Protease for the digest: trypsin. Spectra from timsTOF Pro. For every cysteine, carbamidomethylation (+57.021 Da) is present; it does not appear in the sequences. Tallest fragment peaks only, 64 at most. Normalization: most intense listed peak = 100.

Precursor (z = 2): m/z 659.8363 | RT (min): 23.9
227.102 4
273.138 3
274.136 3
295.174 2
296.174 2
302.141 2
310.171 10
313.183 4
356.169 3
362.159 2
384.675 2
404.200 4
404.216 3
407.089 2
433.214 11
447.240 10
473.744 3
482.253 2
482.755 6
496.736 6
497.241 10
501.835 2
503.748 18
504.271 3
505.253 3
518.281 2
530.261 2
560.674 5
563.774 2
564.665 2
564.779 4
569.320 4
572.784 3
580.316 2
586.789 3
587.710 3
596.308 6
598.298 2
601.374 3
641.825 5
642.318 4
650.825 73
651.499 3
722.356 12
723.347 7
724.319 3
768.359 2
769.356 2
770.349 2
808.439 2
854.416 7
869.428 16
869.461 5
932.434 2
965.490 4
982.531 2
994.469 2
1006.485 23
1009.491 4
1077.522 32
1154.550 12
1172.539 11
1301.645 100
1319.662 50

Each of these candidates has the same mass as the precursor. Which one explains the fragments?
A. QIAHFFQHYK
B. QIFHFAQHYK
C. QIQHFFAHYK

Option A. Matching the b and y ions to the spectrum gives 11 for A, 6 for B and 7 for C.

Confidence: secure
Identified fragments:
295.17: b3-H2O
310.17: y2
313.18: b3
356.17: int AHF
433.21: b4-NH3
447.24: y3
496.74: b8-NH3++
503.75: y7++
505.25: b8++
586.79: b9++
650.83: precursor-H2O++
722.36: y5
854.42: b7-H2O
869.43: y6
1006.49: y7
1009.49: b8
1077.52: y8
1154.55: b9-H2O